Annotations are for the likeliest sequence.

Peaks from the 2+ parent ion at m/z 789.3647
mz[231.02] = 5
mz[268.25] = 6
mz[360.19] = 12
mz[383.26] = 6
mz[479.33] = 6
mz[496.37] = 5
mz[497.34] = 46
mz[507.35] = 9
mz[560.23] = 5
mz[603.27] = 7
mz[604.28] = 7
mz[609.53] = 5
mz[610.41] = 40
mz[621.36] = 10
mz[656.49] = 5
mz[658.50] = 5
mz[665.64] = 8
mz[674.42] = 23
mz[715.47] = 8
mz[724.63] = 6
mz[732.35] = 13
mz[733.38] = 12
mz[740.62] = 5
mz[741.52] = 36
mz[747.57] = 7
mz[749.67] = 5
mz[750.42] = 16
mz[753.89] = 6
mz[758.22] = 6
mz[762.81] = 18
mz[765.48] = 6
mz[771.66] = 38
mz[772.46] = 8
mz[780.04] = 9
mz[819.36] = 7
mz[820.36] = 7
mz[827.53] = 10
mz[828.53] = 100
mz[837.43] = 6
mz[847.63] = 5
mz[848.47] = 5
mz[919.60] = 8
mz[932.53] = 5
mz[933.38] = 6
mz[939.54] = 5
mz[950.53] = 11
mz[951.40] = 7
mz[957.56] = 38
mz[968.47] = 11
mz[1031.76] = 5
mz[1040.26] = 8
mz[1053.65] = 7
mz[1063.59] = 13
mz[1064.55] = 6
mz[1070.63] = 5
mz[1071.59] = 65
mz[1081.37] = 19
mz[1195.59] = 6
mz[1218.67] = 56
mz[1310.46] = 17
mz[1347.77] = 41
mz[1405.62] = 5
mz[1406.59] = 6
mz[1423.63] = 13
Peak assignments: 268.25 y2, 360.19 b3, 383.26 y3, 497.34 y4, 507.35 b4, 603.27 b5-H2O, 604.28 b5-NH3, 610.41 y5, 621.36 b5, 674.42 y11 2+, 732.35 b6-H2O, 741.52 y6, 750.42 b6, 819.36 b7-H2O, 820.36 b7-NH3, 828.53 y7, 837.43 b7, 939.54 y8-H2O, 950.53 b8-H2O, 957.56 y8, 968.47 b8, 1063.59 b9-H2O, 1071.59 y9, 1081.37 b9, 1195.59 b10, 1218.67 y10, 1310.46 b11, 1347.77 y11, 1405.62 b12-H2O, 1406.59 b12-NH3, 1423.63 b12
Possible sequences:
1. TEEFNESMINDIK[+8.0142]	very high, 99%
Mods: a heavy SILAC label on K13 | Formula: C60[13C]6H104N14[15N]2O26S | Explained intensity: 72% | Backbone bonds with an ion: 11 of 12 | Protein match: Small ribosomal subunit protein bS1 (rpsA, Q99U14) | Organism: Staphylococcus aureus | Precursor neutral mass: 1576.715 Da

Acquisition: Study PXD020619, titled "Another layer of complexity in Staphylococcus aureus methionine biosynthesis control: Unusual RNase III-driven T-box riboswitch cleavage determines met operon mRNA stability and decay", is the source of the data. Organism(s): Staphylococcus aureus subsp. aureus str. Newman. Digestion protease: trypsin. Fragmentation by CID. Fragment masses are of low resolution, good to about 0.5 m/z.